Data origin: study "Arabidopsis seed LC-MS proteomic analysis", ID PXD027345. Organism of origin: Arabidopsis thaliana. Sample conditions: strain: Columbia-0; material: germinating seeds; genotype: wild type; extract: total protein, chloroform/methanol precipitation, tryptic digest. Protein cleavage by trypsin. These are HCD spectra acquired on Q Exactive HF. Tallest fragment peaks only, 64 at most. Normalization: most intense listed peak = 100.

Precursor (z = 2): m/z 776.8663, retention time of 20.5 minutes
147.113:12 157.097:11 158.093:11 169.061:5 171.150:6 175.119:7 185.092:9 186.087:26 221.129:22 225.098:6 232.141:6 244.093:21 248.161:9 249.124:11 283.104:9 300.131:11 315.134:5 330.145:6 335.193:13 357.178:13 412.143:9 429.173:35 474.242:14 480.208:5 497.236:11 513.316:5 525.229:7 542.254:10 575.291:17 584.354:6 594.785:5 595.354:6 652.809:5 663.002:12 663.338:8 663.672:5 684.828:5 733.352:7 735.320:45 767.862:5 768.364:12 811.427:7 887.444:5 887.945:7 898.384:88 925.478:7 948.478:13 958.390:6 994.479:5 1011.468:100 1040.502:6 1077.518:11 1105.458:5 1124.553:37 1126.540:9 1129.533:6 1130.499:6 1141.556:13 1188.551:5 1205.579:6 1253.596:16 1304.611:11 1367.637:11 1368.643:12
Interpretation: SPYQEHTDFLSTK
Confidence in the match: very strong
Other contenders: none
Mods: none; Molecular formula: C69H101N17O24; Theoretical neutral mass: 1551.7205 Da; Mass error: -1.6 ppm; Cleavages seen: 11 of 12
Labelled peaks:
mz,ion
147.113,y_1
248.161,y_2
335.193,y_3
811.427,y_7
948.478,y_8
1077.518,y_9
1205.579,y_10
1368.643,y_11
684.828,y_11^2
733.352,y_12^2
185.092,b_2
958.390,b_8
1105.458,b_9
1188.551,y_10-17
594.785,y_10-17^2
330.145,b_3-18
157.097,a_2
767.862,prec-18^2